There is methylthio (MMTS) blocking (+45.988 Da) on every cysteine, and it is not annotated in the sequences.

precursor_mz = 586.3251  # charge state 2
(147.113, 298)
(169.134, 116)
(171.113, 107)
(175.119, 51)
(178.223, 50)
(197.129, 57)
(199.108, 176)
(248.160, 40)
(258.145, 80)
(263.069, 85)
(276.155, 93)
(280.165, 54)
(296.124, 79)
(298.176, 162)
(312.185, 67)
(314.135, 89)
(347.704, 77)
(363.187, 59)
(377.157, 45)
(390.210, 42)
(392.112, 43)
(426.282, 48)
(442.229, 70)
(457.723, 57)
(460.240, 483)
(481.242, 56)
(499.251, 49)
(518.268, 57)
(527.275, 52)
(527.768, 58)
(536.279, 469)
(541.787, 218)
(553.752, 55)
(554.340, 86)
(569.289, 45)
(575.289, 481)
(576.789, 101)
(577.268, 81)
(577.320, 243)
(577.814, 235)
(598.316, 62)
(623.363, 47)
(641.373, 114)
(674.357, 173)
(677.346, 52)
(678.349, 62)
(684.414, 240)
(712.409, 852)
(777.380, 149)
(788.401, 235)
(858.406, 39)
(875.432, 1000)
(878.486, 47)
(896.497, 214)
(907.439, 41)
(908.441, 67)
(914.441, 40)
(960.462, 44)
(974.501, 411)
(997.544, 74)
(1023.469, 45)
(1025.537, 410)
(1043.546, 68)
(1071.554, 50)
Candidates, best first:
1) RGVLQSAPSEK 0.99
Formula: C49H86N16O17
Mass error: -0.0 ppm
Explained intensity: 43%
Bond coverage: 7 of 10
Protein: Ankyrin repeat domain-containing protein 11 (Ankrd11, E9Q4F7)
Protein positions: 601-611
Organism: Mus musculus
Measured neutral mass: 1170.636 Da
Residues whose order the peaks leave open: R1-L4
What each peak is:
| m/z | ion |
|---|---|
| 147.113 | y(1) |
| 276.155 | y(2) |
| 363.187 | y(3) |
| 460.240 | y(4) |
| 426.282 | b(4) |
| 554.340 | b(5) |
| 641.373 | b(6) |
| 712.409 | b(7) |
| 896.497 | b(9) |
| 1025.537 | b(10) |
| 258.145 | y(2)-H2O |
| 442.229 | y(4)-H2O |
| 623.363 | b(6)-H2O |
| 312.185 | b(6)-H2O²⁺ |
| 347.704 | b(7)-H2O²⁺ |
| 878.486 | b(9)-H2O |
| 684.414 | a(7) |
| 997.544 | a(10) |
| 577.320 | p-H2O²⁺ |
| 577.814 | p-NH3²⁺ |
| 296.124 | PSE-H2O internal |
| 314.135 | PSE internal |
Probably mixed in: TPVSNVGQQSR, 2+, precursor 586.80. Ions: y(1) 175.119, b(2) 199.108, b(3) 298.176, y(3) 390.210, b(5) 499.251, y(4) 518.268, y(5) 575.289, b(6) 598.316, y(6) 674.357, y(7) 788.401, y(8) 875.432, y(9) 974.501, y(10) 1071.554

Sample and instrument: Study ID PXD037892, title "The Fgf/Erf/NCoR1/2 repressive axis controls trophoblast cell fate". The sample derives from Mus musculus. The sample was digested using trypsin. These are HCD spectra.